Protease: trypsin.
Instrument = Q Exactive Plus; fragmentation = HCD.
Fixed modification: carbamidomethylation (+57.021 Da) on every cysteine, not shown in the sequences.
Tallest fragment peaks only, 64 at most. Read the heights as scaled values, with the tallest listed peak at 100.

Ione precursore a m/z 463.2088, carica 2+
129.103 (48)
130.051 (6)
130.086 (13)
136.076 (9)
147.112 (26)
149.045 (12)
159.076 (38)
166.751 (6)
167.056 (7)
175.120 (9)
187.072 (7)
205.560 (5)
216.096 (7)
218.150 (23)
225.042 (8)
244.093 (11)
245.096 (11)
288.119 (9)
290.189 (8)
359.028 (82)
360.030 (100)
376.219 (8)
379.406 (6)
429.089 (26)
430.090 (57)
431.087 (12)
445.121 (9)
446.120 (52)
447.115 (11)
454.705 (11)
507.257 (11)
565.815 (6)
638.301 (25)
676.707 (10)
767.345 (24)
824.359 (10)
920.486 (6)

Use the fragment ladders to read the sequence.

For precursor m/z 463.2088 and charge 2+: neutral mass 924.403 Da.

y series, read from the C-terminus, beginning at water plus a proton (19.018):
y1 147.112: +128.094 = K
y2 218.150: +71.038 = A
y4 376.219: +158.069 = a gap that could be A + S, or G + T
y5 507.257: +131.038 = M
y6 638.301: +131.044 = M
y7 767.345: +129.044 = E
y8 824.359: +57.014 = G
From the final y ion to the whole peptide (MH+): 101.05 = T

b series, reading in from the N-terminus, initial value a proton (1.007):
b2 159.076: +158.069 = a gap that could be A + S, or G + T
b3 288.119: +129.043 = E

Together the steps give TGEMM[158.069]AK, with each open stretch written as its mass.

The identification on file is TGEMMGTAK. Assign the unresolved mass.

- GT: calculated 158.069, observed 158.069
Whole peptide: calculated 924.404 Da, measured 924.403.

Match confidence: 0.99
Fragment annotation:
129.103 y(1)-H2O
130.086 y(1)-NH3
147.112 y(1)
159.076 b(2)
218.150 y(2)
288.119 b(3)
376.219 y(4)
454.705 p-NH3^2
507.257 y(5)
638.301 y(6)
767.345 y(7)
824.359 y(8)